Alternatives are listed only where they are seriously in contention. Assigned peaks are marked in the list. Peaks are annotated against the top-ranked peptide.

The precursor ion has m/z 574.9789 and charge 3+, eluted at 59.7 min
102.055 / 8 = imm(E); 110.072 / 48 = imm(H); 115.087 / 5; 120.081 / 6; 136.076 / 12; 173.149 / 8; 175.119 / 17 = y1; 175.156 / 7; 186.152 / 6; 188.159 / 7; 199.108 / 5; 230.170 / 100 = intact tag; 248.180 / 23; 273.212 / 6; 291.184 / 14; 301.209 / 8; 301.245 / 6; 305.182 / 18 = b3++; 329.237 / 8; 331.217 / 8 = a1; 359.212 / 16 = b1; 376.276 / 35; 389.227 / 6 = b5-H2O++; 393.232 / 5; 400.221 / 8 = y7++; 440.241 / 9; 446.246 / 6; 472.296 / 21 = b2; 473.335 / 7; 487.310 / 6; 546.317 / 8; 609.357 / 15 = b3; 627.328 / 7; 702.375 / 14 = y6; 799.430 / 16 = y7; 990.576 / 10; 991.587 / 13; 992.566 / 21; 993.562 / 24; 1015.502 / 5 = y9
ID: (+229.16)-EIHVSEPPTETVR
Conf.: very high
Modified residues: a TMT 6/10/11-plex tag on the N-terminus
Molecular formula: C72[13C]4H124N19[15N]O25
Calculated monoisotopic mass: 1721.9151 Da
Intensity explained: 52%
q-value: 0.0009
From protein: Alpha-2-macroglobulin (A2M, F6RI47)
Protein positions: 723-735
Organism: Equus caballus
Measured neutral mass: 1721.915 Da

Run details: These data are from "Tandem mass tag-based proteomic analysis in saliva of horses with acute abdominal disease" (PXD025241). In terms of species, the sample is from Equus caballus. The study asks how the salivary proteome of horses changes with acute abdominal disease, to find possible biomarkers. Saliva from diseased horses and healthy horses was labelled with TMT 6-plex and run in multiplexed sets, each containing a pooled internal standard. Recorded for this sample: material: saliva; mixed conditions: acute abdominal disease and healthy horses with pooled internal standard. The enzyme used for digestion was trypsin. The measurements were made on Q Exactive Plus.